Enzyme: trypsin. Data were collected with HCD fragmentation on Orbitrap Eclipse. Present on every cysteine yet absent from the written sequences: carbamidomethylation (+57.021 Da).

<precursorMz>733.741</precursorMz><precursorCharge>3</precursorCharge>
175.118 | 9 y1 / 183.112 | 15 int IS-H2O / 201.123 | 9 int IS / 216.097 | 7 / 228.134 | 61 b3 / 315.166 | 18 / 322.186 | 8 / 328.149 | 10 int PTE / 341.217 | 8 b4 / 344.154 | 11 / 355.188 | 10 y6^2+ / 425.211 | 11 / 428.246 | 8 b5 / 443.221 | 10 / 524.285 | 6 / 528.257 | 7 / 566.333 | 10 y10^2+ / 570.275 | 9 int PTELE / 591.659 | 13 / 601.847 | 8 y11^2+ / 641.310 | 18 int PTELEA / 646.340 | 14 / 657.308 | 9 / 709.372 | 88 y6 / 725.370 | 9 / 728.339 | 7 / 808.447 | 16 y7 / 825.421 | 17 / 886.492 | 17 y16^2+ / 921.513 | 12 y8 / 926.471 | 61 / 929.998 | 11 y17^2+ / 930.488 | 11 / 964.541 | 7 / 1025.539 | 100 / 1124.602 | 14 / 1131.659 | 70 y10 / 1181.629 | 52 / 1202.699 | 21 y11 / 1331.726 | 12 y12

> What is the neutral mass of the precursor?
A neutral mass of 2198.201 Da follows from (m/z − 1.00728) × 3.

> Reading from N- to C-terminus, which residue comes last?
The residue is arginine (R).

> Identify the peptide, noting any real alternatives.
{"GAVISPTELEAPILVPHTAQR": "very strong, 99%"}
Likely co-fragmented peptide: GTQGVVTNFEIFR (2+, m/z 734.38): y2 322.186, b4 344.154, b5 443.221, y6 825.421, y7 926.471, y8 1025.539, y9 1124.602, y10 1181.629